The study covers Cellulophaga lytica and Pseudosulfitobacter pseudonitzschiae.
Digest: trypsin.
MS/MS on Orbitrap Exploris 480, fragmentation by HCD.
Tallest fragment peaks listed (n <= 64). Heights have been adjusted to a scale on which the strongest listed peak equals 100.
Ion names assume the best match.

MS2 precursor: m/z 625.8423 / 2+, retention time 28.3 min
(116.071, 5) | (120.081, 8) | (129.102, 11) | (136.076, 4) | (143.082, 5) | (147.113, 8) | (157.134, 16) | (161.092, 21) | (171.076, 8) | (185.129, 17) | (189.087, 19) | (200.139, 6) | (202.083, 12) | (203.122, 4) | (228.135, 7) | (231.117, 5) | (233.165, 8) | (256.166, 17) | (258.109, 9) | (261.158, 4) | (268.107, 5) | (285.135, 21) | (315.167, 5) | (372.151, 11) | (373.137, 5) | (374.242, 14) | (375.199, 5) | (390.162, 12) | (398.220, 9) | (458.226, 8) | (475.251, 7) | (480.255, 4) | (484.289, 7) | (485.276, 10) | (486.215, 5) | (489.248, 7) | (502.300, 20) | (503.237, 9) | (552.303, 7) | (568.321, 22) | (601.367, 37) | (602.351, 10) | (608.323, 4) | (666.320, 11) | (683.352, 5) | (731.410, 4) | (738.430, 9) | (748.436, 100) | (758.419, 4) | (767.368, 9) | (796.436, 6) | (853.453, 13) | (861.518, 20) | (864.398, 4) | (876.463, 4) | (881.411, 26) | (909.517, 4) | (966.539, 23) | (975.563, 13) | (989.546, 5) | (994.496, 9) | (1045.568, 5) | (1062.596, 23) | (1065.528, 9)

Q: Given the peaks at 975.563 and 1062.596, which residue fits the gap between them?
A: Observed 87.033, residue mass 87.032, matched to serine (S).

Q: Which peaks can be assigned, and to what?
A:
147.113  y1 +K
374.242  y3 +NL
502.300  y4 +Q
601.367  y5 +V
748.436  y6 +F
861.518  y7 +I
975.563  y8 +N
1062.596  y9 +S
189.087  b2 +TS
390.162  b4 +SN
129.102  y1-H2O
484.289  y4-H2O
485.276  y4-NH3
731.410  y6-NH3
1045.568  y9-NH3
171.076  b2-H2O
258.109  b3-H2O
372.151  b4-H2O
373.137  b4-NH3
486.215  b5-NH3
161.092  a2
200.139  int NI-CO
202.083  int SN
228.135  int NI
233.165  int IF-CO
261.158  int IF
315.167  int SNI
489.248  int FVQN
120.081  F immonium

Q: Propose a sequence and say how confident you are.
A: TSSNIFVQNLK
Conf.: almost certain
Other possibilities: none close

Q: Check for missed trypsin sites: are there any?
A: None.

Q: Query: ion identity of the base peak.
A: m/z 748.436 corresponds to y6, i.e. the last 6 residues (FVQNLK), charge 1+.

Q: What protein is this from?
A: von Willebrand factor type A (Celly_0654, F0RB87, Cellulophaga lytica), residues 143 to 153.

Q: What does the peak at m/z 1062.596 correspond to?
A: The peak at m/z 1062.596 belongs to y9, i.e. the last 9 residues (SNIFVQNLK), charge 1+.